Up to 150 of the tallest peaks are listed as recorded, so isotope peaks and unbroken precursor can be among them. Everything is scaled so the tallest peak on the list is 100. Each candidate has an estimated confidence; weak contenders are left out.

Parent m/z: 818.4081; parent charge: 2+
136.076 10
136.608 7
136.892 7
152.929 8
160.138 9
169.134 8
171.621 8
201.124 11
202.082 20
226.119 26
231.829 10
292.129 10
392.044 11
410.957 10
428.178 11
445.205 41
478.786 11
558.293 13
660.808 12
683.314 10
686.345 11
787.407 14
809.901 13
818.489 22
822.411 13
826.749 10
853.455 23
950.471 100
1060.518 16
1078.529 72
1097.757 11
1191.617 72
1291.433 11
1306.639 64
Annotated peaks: imm Y (136.08) | b2 (202.08) | y2-H2O (292.13) | b4-NH3 (428.18) | b4 (445.21) | b5 (558.29) | b6 (686.35) | parent-NH3(2+) (809.90) | y6 (822.41) | y8 (950.47) | y9-H2O (1060.52) | y9 (1078.53) | y10 (1191.62) | y11 (1306.64)
Best candidate: SNKDIQGANERLQY
Confidence: 90%
Modifications: none; Chemical formula: C68H110N22O25; Monoisotopic mass: 1634.8012 Da; Error: +0.2 ppm; Cleavages seen: 6 of 13; From protein: TPR_MLP1_2 domain-containing protein (npp-21, Q5WRT9); Location: 197-210; Species: Caenorhabditis elegans

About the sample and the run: Organism of origin: Caenorhabditis elegans. enzyme=chymotrypsin.